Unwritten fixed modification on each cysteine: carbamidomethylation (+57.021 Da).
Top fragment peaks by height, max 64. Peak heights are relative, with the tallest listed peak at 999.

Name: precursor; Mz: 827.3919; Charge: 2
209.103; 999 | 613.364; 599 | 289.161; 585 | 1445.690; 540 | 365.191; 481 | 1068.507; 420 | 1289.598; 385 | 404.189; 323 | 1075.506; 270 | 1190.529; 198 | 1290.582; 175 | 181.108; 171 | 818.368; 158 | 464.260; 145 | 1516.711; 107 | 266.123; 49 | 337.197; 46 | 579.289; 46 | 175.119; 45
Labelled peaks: 175.119 y1 +R | 289.161 y2 +N | 404.189 y3 +D | 1075.506 y10 | 1190.529 y11 +D | 1289.598 y12 +V | 1445.690 y14 +GV | 1516.711 y15 +A | 209.103 b2 +HA | 266.123 b3 +G | 365.191 b4 +V | 464.260 b5 +V | 579.289 b6 +D | 181.108 a2 | 337.197 a4
Suggested sequence: HAGVVDAEATIAN[+0.9840]DNR
ID confidence: 0.95
Mods: deamidation on N13; Chemical formula: C67H108N22O27; Mass error: -3.7 ppm; Share of listed intensity explained: 76%; Bonds covered: 9 of 15; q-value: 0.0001; Source protein: Glyceraldehyde-3-phosphate dehydrogenase (gapB, Q88KZ0); Residues: 438-453; Observed mass: 1652.769 Da

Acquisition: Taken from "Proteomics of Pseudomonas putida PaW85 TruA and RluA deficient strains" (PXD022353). The material is from Pseudomonas putida KT2440. Recorded for this sample: strain: PaW85 (KT2440 isogenic); material: whole cells; genotype: wild type; medium: M9 glucose + casamino acids; time: mid-log phase. The proteins had been digested by trypsin. For these measurements the instrument was LTQ Orbitrap XL.